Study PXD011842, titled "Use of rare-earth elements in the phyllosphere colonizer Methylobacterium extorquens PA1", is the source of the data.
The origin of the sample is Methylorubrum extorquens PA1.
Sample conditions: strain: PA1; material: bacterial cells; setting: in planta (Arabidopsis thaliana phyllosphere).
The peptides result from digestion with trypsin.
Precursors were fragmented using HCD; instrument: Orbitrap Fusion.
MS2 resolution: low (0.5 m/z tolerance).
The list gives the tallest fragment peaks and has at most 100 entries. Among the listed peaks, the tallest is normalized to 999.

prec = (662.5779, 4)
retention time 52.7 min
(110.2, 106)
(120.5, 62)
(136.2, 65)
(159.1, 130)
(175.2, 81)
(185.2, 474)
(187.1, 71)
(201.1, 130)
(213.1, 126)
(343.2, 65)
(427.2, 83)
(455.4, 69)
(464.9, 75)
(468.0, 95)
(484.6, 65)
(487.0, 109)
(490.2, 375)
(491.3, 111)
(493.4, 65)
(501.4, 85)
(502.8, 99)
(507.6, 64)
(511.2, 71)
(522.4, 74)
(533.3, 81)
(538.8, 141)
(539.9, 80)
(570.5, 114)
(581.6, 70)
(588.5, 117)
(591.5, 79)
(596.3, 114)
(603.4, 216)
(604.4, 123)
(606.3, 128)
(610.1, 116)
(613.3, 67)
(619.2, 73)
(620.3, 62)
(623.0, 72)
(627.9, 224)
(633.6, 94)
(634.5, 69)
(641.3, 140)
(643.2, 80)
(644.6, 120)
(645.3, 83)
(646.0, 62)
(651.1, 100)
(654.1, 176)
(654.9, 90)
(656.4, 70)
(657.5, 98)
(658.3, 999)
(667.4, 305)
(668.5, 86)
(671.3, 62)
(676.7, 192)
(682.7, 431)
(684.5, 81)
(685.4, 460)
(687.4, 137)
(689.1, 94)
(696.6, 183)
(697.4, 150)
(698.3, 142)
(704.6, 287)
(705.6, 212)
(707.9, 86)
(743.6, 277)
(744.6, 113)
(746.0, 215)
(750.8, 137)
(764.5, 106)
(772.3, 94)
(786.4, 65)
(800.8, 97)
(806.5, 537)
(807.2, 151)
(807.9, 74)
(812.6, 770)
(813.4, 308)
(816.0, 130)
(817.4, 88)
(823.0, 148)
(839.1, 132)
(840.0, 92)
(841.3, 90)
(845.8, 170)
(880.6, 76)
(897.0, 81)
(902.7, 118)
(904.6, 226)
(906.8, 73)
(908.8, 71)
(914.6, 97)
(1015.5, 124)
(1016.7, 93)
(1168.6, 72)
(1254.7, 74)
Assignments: y1 +R = 175.2; y4 +SVE = 490.2; y5 +I = 603.4; y6 +T = 704.6; y8++ +YH = 502.8; y10 +SY = 1254.7; y10++ = 627.9; y11++ +H = 696.6; y11+++ = 464.9; y12+++ +Q = 507.6; y19+++ = 812.6; b2 +LV = 213.1; b5 +WTR = 656.4; b8 +EDD = 1015.5; b16+++ = 682.7; y13-H2O++ = 807.9; a2 = 185.2; y6-NH3 or y11-H2O++ = 687.4; precursor-H2O++++ = 658.3; imm(H) = 110.2; imm(Y) = 136.2; imm(W) = 159.1; y4 13C = 491.3
Top hit: LVWTREDDIQHSYYHTISVER
How sure: near certain, 99%
Modified residues: none
Elemental formula: C118H175N33O37
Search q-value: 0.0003